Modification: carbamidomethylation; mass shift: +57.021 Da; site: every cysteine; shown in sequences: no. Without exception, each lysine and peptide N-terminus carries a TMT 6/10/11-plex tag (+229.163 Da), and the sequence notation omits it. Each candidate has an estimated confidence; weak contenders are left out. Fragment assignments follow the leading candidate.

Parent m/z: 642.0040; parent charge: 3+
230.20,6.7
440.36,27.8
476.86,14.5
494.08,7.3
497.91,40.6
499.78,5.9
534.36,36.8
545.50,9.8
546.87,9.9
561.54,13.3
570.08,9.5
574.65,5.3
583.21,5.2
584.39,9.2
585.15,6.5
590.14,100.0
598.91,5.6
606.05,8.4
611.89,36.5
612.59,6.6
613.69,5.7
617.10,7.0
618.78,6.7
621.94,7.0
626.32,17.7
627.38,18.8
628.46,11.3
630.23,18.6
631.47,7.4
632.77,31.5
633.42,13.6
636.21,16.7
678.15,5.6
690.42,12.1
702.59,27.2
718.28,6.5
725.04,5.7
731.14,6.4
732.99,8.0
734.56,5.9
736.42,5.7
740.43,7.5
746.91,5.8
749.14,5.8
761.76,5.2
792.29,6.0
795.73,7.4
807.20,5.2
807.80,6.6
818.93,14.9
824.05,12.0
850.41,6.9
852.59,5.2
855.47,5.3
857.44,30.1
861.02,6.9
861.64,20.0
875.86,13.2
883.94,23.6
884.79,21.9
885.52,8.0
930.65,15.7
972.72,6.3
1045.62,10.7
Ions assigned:
545.50	y5
857.44	y8
497.91	y9^2
611.89	y11^2
740.43	y13^2
702.59	b4
930.65	b6
534.36	b7^2
570.08	b8^2
626.32	b9^2
690.42	b10^2
818.93	b13^2
875.86	b14^2
636.21	precursor-H2O^3
Match: SQQELDDALQIGSLR and a sodium ion in place of a proton (+21.982 Da), position not fixed by the fragments (about even, 40%)
Observed mass: 1922.990 Da

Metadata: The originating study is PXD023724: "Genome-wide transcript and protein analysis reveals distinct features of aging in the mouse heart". Species: Mus musculus. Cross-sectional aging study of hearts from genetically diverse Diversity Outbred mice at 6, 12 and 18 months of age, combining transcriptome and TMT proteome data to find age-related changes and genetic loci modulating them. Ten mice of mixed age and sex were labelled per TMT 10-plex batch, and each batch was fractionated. Sample details: strain: Diversity Outbred; material: heart; mixed in run: 10 mice of ages 6, 12 and 18 months, both sexes. Proteins were cut into peptides with trypsin. The fragmentation method was CID, and the measurements were made on Orbitrap Fusion. Fragment m/z values are accurate only to about 0.5.